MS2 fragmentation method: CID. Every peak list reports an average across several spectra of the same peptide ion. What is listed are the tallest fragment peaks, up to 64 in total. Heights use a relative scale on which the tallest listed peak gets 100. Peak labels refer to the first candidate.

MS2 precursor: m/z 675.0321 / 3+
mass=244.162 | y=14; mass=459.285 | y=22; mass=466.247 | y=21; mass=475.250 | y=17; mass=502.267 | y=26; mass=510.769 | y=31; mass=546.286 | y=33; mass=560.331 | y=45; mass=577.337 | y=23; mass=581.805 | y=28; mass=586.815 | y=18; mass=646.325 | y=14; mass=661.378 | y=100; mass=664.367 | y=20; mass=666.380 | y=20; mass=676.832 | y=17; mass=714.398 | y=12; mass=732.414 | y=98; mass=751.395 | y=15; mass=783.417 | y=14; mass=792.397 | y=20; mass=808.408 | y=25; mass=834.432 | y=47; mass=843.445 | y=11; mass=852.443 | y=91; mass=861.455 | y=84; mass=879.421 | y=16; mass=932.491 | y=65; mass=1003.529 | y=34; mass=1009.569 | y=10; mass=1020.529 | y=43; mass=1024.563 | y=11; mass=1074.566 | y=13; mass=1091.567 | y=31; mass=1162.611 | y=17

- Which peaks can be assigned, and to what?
  y2 (244.162); y4 (459.285); b9-H2O++ (466.247); b9++ (475.250); y10++ (502.267); b10++ (510.769); b11++ (546.286); y5 (560.331); b5 (577.337); b12++ (581.805); b13++ (646.325); y6 (661.378); b6 (664.367); y7-H2O (714.398); y7 (732.414); b7 (751.395); y16++ (792.397); b8-H2O (834.432); y8-H2O (843.445); b8 (852.443); y8 (861.455); y9 (932.491); y10 (1003.529); b10 (1020.529); y11 (1074.566); b11 (1091.567); b12 (1162.611)

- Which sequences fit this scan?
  {"LVNLHSSTPAAAEATTSKPK": "99%"}

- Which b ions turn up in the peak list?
  b5, b6, b7, b8, b9, b10, b11, b12 and b13.

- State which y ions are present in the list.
  y2, y4, y5, y6, y7, y8, y9, y10, y11 and y16.

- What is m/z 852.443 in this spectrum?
  Peak m/z 852.443 -> b8: the first 8 residues (LVNLHSST), charge 1+.